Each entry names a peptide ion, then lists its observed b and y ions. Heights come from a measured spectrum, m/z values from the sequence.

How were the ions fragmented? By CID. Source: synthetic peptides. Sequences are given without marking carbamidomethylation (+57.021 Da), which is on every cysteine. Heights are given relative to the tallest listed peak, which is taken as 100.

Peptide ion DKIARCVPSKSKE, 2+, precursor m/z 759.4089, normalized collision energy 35
244.129 3 b2
276.155 4 y2
357.213 4 b3
363.187 8 y3
422.229 1 b7(2+)
491.282 3 y4
514.271 3 b9(2+)
578.314 25 y5
584.352 5 b5
621.835 8 b11(2+)
637.848 7 y11(2+)
675.367 57 y6
685.882 100 b12(2+)
701.895 68 y12(2+)
744.382 7 b6
843.451 66 b7
934.466 3 y8
940.503 4 b8
1027.535 3 b9
1155.630 26 b10
1161.604 4 y10
1242.662 5 b11

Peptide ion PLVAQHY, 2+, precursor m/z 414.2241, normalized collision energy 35
182.081 8 y1
211.144 44 b2
310.213 21 b3
319.140 9 y2
323.687 24 b6(2+)
381.250 4 b4
447.199 3 y3
509.308 6 b5
518.236 32 y4
617.304 100 y5
646.367 10 b6
730.388 11 y6

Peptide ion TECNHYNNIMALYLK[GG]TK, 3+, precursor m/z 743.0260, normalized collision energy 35
231.098 1 b2
245.653 2 y3(2+)
248.160 5 y2
302.195 1 y4(2+)
321.619 1 b5(2+)
383.727 3 y5(2+)
391.128 3 b3
403.150 1 b6(2+)
440.269 4 y6(2+)
460.172 3 b7(2+)
475.787 7 y7(2+)
490.298 42 y3
505.171 9 b4
517.193 39 b8(2+)
541.307 15 y8(2+)
573.735 38 b9(2+)
597.849 7 y9(2+)
603.382 68 y4
639.255 25 b10(2+)
642.230 7 b5
654.871 7 y10(2+)
674.774 50 b11(2+)
711.892 11 y11(2+)
731.316 42 b12(2+)
766.446 100 y5
793.424 3 y12(2+)
805.293 8 b6
812.848 22 b13(2+)
861.953 19 y13(2+)
869.390 12 b14(2+)
879.530 47 y6
919.336 8 b7
950.567 57 y7
990.459 19 b15(2+)
998.990 7 y15(2+)
1033.379 15 b8
1040.983 21 b16(2+)
1063.511 4 y16(2+)
1081.607 55 y8
1146.463 14 b9
1194.692 1 y9
1277.504 5 b10
1348.541 6 b11
1461.625 3 b12
1624.688 1 b13

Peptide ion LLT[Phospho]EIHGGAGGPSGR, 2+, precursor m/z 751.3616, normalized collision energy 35
227.175 5 b2
232.140 2 y2
301.156 1 y7(2+)
319.172 1 y3
408.189 7 b3
416.225 7 y4
426.707 17 y10(2+)
473.247 13 y5
483.249 3 y11(2+)
515.242 1 b10(2+)
530.268 34 y6
537.232 12 b4
543.753 3 b11(2+)
547.771 24 y12(2+)
601.305 13 y7
635.795 5 b13(2+)
638.278 14 y13(2+)
650.316 19 b5
658.327 32 y8
664.306 2 b14(2+)
694.820 8 y14(2+)
715.348 100 y9
787.375 24 b6
844.396 6 b7
852.407 100 y10
901.418 4 b8
965.491 25 y11
972.455 12 b9
1029.476 5 b10
1086.498 5 b11
1094.534 14 y12
1275.548 3 y13
1327.604 4 b14

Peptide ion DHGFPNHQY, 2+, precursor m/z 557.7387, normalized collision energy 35
182.081 5 y1
253.093 29 b2
310.115 21 b3
403.185 9 y6(2+)
447.199 8 y3
457.183 36 b4
467.202 100 b8(2+)
500.225 26 y8(2+)
658.294 56 y5
668.279 3 b6
805.338 30 b7
862.384 41 y7
933.396 5 b8

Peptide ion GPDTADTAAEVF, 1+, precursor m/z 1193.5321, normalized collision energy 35
442.193 2 b5
557.220 7 b6
637.319 2 y6
658.268 6 b7
729.305 9 b8
800.342 11 b9
929.385 35 b10
1028.453 100 b11
1136.511 1 y11

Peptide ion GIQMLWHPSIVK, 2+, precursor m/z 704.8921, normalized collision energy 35
246.181 3 y2
299.171 12 b3
430.212 10 b4
446.297 3 y4
525.763 3 b9(2+)
543.296 63 b5
555.810 4 y9(2+)
619.839 17 y10(2+)
631.839 2 b11(2+)
680.409 40 y6
729.375 11 b6
866.434 100 b7
963.487 2 b8
979.572 20 y8
1050.519 2 b9
1110.613 17 y9
1163.603 7 b10
1238.671 2 y10
1262.671 12 b11

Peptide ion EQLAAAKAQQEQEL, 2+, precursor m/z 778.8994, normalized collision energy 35
258.108 4 b2
261.145 3 y2
371.193 7 b3
389.203 5 y3
442.230 5 b4
456.251 3 b9(2+)
487.251 1 y8(2+)
513.267 10 b5
518.246 8 y4
520.280 2 b10(2+)
584.304 27 b6
584.801 7 b11(2+)
593.807 3 y11(2+)
646.304 38 y5
648.831 20 b12(2+)
650.349 6 y12(2+)
712.399 9 b7
713.352 100 b13(2+)
714.378 17 y13(2+)
845.400 17 y7
911.495 23 b9
973.495 21 y8
1039.553 23 b10
1044.532 26 y9
1115.569 18 y10
1168.596 18 b11
1186.606 13 y11
1296.654 9 b12
1299.690 5 y12

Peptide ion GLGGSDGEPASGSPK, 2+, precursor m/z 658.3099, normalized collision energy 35
228.134 1 b3
244.166 7 y2
285.156 2 b4
331.198 3 y3
372.188 4 b5
388.219 5 y4
472.720 1 y10(2+)
475.251 9 y5
487.215 10 b6
516.236 2 y11(2+)
544.236 11 b7
546.288 3 y6
573.257 47 y13(2+)
629.799 3 y14(2+)
643.341 100 y7
673.279 14 b8
772.384 9 y8
829.405 33 y9
841.369 6 b10
928.401 6 b11
944.432 23 y10
985.422 3 b12
1031.464 10 y11
1072.454 10 b13
1088.485 5 y12
1145.507 12 y13